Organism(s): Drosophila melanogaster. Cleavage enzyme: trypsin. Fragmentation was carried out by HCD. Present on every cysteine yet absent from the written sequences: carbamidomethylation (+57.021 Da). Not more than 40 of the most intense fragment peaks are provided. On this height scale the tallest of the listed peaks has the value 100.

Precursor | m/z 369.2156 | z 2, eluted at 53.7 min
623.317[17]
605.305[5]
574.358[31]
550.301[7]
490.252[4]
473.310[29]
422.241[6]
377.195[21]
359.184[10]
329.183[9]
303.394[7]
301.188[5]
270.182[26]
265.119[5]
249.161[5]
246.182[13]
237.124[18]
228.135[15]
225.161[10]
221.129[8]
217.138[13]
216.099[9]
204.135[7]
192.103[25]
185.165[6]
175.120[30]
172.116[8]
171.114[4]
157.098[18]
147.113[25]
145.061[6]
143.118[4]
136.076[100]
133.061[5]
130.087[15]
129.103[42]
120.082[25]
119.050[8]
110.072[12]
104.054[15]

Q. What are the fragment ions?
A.
  147.113 y1+ +K
  246.182 y2+ +V
  473.310 y5+ +GGL
  574.358 y6+ +T
  265.119 b2+ +YT
  129.103 y1-H2O+
  130.087 y1-NH3+
  237.124 a2+
  216.099 TGG internal
  228.135 GGL internal
  270.182 GLV internal
  329.183 TGGL internal
  136.076 imm. Y

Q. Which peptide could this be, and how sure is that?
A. YTGGLVK (confidence 0.95)